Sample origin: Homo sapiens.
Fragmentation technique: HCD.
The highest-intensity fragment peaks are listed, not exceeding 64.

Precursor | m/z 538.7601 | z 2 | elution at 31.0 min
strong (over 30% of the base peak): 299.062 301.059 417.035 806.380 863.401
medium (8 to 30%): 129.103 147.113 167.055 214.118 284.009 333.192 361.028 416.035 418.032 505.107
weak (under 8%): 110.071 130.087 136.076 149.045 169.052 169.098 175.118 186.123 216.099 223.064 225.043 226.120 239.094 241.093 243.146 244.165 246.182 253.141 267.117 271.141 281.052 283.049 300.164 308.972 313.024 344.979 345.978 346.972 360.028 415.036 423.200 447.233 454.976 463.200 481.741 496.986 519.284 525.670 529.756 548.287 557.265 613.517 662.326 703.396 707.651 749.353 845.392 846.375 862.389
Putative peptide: GGVGGSNTNWK
Confidence: 99%
Elemental formula: C45H69N15O16
Calculated mass: 1075.5047 Da
Mass error: +0.9 ppm
Protein: Replication protein A 70 kDa DNA-binding subunit (RPA1, P27694)
Protein positions: 433-443
Protein's organism: Homo sapiens
Measured neutral mass: 1075.506 Da
Annotated peaks:
* 147.113 = y1 +K
* 333.192 = y2 +W
* 447.233 = y3 +N
* 548.287 = y4 +T
* 662.326 = y5 +N
* 749.353 = y6 +S
* 806.380 = y7 +G
* 863.401 = y8 +G
* 481.741 = y9++ +V
* 214.118 = b3 +GGV
* 271.141 = b4 +G
* 129.103 = y1-H2O
* 130.087 = y1-NH3
* 845.392 = y8-H2O
* 846.375 = y8-NH3
* 423.200 = y8-H2O++
* 186.123 = a3
* 243.146 = a4
* 529.756 = parent-H2O++